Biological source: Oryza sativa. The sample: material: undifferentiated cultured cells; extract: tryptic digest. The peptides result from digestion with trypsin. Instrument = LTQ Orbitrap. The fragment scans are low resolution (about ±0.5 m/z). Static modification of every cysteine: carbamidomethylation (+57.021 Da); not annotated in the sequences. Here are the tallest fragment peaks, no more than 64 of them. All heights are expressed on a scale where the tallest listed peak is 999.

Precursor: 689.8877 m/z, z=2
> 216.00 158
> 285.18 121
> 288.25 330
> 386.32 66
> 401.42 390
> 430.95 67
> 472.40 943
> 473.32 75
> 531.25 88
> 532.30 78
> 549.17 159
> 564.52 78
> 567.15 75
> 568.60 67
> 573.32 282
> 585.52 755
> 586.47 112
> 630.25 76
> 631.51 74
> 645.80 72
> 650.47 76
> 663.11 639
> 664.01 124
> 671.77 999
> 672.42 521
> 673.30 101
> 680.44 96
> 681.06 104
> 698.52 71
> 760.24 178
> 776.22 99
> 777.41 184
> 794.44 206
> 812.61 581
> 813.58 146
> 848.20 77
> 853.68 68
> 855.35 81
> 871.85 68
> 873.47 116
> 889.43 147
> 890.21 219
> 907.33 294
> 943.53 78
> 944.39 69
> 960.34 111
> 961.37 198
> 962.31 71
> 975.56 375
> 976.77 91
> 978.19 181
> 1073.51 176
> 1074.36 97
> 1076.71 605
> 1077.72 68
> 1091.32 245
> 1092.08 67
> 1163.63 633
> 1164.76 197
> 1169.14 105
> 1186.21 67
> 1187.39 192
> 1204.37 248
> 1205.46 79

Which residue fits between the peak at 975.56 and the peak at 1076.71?
The match is threonine (T): gap 101.15, residue mass 101.05.

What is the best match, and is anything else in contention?
TNSTYNILALLR
Posterior probability: 99%

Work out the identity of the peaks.
y2 288.25; y3 401.42; y4 472.40; y5 585.52; y6 698.52; y7 812.61; y8 975.56; y9 1076.71; y10 1163.63; b2 216.00; b5 567.15; b7 794.44; b8 907.33; y5-NH3 568.60; b3-H2O 285.18; b4-H2O 386.32; b5-H2O 549.17; b7-NH3 777.41; b8-H2O 889.43; b9-NH3 961.37; b10-H2O 1073.51; parent-H2O²⁺ 681.06; y4 M+1 473.32; y5 M+1 586.47; y7 M+1 813.58; b9-NH3 M+1 962.31; b10-H2O M+1 1074.36; y9 M+1 1077.72; y10 M+1 1164.76

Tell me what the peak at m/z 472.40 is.
At m/z 472.40 the ion is y4, which denotes the last 4 residues (ALLR), charge 1+.